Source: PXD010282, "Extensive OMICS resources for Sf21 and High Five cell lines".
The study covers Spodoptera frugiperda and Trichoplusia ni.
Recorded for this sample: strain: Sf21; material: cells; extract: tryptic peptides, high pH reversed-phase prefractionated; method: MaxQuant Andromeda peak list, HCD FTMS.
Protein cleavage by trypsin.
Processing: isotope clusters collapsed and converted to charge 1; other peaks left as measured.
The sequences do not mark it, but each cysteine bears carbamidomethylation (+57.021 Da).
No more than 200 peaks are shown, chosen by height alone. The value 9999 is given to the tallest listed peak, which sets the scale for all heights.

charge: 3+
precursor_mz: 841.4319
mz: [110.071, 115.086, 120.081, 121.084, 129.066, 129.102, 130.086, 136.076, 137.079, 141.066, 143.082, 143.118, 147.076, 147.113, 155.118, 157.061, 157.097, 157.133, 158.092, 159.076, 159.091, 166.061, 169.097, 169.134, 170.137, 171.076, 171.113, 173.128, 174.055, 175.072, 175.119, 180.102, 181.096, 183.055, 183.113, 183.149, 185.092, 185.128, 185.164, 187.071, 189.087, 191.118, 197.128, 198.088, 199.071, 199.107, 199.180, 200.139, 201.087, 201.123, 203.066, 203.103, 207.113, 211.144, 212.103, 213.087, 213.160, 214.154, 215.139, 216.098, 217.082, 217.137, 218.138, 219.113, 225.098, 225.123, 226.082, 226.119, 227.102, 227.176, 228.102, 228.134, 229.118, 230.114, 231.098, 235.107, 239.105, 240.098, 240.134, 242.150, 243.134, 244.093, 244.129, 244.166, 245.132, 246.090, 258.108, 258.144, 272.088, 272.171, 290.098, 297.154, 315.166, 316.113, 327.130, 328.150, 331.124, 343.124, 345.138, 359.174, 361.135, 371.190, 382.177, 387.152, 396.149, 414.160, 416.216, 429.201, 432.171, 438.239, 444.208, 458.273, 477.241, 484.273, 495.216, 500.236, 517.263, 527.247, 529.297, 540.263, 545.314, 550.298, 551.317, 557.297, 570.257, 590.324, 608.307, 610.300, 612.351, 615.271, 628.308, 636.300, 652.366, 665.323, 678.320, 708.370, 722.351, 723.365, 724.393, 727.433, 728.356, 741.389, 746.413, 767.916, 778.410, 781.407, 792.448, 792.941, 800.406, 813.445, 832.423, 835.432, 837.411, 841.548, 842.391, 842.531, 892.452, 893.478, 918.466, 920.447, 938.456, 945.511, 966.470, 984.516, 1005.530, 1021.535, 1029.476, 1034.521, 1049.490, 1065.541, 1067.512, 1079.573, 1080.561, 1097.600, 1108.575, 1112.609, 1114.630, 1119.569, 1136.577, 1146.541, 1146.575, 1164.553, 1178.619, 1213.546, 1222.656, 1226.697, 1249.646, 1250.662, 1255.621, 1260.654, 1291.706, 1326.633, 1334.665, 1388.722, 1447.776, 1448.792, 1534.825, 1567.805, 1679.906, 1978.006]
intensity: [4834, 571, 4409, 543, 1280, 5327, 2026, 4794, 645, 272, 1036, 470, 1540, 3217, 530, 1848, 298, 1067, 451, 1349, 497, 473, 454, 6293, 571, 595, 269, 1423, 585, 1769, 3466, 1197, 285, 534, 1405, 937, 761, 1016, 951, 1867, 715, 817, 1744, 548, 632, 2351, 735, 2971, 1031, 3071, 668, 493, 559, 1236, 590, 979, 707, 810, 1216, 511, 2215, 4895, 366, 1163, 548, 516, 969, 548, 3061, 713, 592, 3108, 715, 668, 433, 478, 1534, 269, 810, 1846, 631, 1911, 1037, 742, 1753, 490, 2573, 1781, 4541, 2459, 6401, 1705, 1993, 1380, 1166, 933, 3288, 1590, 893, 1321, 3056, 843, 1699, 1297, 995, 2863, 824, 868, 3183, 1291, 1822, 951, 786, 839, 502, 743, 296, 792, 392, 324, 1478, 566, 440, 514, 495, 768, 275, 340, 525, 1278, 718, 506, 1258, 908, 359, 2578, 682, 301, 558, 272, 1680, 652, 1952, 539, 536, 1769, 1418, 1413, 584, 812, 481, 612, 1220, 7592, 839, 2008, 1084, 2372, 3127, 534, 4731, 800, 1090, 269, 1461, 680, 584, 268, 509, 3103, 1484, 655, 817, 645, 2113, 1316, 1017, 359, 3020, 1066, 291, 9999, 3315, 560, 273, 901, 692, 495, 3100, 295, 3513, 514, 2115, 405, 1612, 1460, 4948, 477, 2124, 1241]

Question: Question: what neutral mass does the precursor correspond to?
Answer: 2521.274 Da, the result of (m/z minus 1.00728) times 3.

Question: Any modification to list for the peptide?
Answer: No modification to report.

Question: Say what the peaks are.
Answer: 147.113: y1; 438.239: y3; 551.317: y4; 652.366: y5; 781.407: y6; 918.466: y7; 1065.541: y8; 1178.619: y9; 1291.706: y10; 724.393: y12++; 1534.825: y13; 767.916: y13++; 1978.006: y17; 175.072: b2; 290.098: b3; 361.135: b4; 432.171: b5; 129.102: y1-H2O; 130.086: y1-NH3; 258.144: y2-NH3; 1108.575: y20-NH3++; 157.061: b2-H2O; 272.088: b3-H2O; 343.124: b4-H2O; 414.160: b5-H2O; 527.247: b6-H2O; 1034.521: b20-NH3++; 147.076: a2; 835.432: p-H2O+++; 226.119: SGV-H2O internal; 244.129: SGV internal; 258.108: DAA internal; 297.154: NIS-H2O internal; 315.166: NIS internal; 331.124: SEN internal; 345.138: SDAA internal; 371.190: DAAL internal; 444.208: LSEN internal; 110.071: Imm-H; 120.081: Imm-F; 136.076: Imm-Y; 121.084: Imm-F 13C; 137.079: Imm-Y 13C

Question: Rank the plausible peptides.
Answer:
  SSDAALSENISGVILFHETLYQK (prob. 99%)

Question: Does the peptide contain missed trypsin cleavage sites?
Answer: Count: 0.

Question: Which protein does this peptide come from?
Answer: Fructose-bisphosphate aldolase (LOC118274664, A0A9R0DU87, Spodoptera frugiperda), residues 93 to 115.

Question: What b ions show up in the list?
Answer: b2, b3, b4 and b5.